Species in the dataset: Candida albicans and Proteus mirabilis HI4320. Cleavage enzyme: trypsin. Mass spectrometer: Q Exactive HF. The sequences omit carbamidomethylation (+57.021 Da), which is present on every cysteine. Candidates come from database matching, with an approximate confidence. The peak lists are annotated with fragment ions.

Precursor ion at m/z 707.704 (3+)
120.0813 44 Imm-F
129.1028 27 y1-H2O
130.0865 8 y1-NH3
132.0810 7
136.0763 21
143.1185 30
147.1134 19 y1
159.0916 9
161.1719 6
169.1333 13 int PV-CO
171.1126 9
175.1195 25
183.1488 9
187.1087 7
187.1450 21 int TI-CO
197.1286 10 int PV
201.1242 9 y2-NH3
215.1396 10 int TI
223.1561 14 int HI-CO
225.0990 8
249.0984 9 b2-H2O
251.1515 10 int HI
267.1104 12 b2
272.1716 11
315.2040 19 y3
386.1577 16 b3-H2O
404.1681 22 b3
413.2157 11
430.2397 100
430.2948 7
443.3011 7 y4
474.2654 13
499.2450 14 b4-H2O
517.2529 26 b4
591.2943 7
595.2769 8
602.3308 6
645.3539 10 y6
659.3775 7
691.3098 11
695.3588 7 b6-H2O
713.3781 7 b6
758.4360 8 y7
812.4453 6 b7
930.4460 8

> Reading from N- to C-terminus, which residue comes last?
Lysine (K)

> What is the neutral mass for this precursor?
2120.090 Da, the result of (m/z minus 1.00728) times 3.

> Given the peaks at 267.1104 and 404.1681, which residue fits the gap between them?
The observed gap, 137.0577, agrees with the residue mass of histidine (H), 137.0589.

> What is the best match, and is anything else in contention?
EHHIPVVFSESTISDKPAK
Est. probability: 99%
Alternative assignments: none in contention

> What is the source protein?
Iron ABC transporter, periplasmic substrate-binding protein (sitA, B4ETJ9, Proteus mirabilis), residues 238 to 256.

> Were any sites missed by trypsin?
There are none.